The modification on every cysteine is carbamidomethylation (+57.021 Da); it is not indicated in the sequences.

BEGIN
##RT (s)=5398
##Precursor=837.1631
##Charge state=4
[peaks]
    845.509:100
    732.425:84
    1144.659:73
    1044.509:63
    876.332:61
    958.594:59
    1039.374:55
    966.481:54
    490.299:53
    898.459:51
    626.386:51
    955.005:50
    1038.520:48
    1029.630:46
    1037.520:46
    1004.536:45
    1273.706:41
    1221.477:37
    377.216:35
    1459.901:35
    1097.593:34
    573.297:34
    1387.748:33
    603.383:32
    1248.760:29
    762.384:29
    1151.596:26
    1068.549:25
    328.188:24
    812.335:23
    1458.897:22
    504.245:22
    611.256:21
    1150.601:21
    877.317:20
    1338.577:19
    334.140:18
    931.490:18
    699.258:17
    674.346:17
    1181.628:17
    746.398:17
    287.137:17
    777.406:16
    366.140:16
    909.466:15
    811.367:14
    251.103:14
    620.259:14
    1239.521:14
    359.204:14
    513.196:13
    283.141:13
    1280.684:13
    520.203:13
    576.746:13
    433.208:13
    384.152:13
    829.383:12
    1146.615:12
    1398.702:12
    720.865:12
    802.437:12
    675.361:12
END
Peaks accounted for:
573.297 y5
674.346 y6 +T
802.437 y7 +K
931.490 y8 +E
1068.549 y9 +H
1181.628 y10 +L
1280.684 y11 +V
720.865 y12²⁺ +C
777.406 y13²⁺ +L
898.459 y15²⁺ +NQ
955.005 y16²⁺ +L
1004.536 y17²⁺ +V
1097.593 y19²⁺ +SV
876.332 b7
520.203 b8²⁺ +Y
576.746 b9²⁺ +L
1239.521 b10 +S
620.259 b10²⁺
1338.577 b11 +V
812.335 b7-CH4SO
611.256 b10-H2O²⁺
Interpretation: RM[Oxidation]PCAEDYLSVVLNQLCVLHEKTPVSDR - 0.99
Calculated mass: 3344.6316 Da
Error: -2.5 ppm
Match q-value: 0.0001
Source protein: Albumin (ALB, P02768)
Location: 469-496
Taxon: Homo sapiens
Observed mass: 3344.623 Da
Further peaks fit a co-eluting peptide: GAGTNEDALIEILTTR [z=2] - b4 287.137, y3 377.216, y4 490.299, y5 603.383, y6 732.425, y7 845.509, y8 958.594, y9 1029.630, y10 1144.659, y11 1273.706, y12 1387.748, b14 1398.702

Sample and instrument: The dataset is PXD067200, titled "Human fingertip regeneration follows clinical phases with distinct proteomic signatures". Species sampled: Homo sapiens. The sample: material: wound fluid; clinical group: fingertip amputation wound; treatment: silicone finger cap. Digestion protease: trypsin. The mass spectrometer was Q Exactive HF.